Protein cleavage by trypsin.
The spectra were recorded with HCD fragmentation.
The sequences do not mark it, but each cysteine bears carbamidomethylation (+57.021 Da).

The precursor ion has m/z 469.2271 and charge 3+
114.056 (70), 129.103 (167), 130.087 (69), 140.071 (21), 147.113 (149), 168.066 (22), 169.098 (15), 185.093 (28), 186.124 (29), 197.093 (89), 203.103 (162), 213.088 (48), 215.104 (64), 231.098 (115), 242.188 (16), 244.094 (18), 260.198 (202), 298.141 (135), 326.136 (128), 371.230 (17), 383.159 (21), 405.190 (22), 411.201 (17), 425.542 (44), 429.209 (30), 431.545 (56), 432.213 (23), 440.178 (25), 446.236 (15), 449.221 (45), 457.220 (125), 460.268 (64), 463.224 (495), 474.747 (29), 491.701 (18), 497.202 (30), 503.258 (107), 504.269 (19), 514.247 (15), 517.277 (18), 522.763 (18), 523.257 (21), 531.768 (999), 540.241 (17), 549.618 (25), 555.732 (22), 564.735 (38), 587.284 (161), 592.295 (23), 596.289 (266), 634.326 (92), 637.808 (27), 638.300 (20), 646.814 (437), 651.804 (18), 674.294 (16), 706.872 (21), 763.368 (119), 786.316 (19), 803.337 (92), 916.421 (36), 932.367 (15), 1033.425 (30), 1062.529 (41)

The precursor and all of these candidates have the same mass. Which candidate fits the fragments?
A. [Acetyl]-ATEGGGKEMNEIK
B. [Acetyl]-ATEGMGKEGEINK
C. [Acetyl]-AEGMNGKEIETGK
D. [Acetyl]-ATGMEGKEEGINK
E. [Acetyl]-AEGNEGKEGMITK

Answer: A ([Acetyl]-ATEGGGKEMNEIK). b and y ions that find a matching peak: 13 for A, 8 for B, 3 for C, 5 for D and 3 for E.

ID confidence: firm, 99%
Explained peaks: 114.056 b1+; 129.103 y1-H2O+; 130.087 y1-NH3+; 147.113 y1+; 186.124 int. GK; 197.093 b2-H2O+; 203.103 int. TE-CO; 213.088 int. TE-H2O; 215.104 b2+; 231.098 int. TE; 242.188 y2-H2O+; 244.094 int. NE; 260.198 y2+; 326.136 b3-H2O+; 371.230 y3-H2O+; 383.159 b4-H2O+; 431.545 y12+++; 440.178 b5-H2O+; 446.236 y7++; 463.224 precursor-H2O+++; 474.747 y8++; 497.202 b6-H2O+; 503.258 y9++; 522.763 y10-H2O++; 523.257 y10-NH3++; 531.768 y10++; 564.735 b11-H2O++; 587.284 y11-H2O++; 596.289 y11++; 634.326 y5+; 637.808 y12-H2O++; 638.300 y12-NH3++; 646.814 y12++; 763.368 y6+; 1062.529 y10+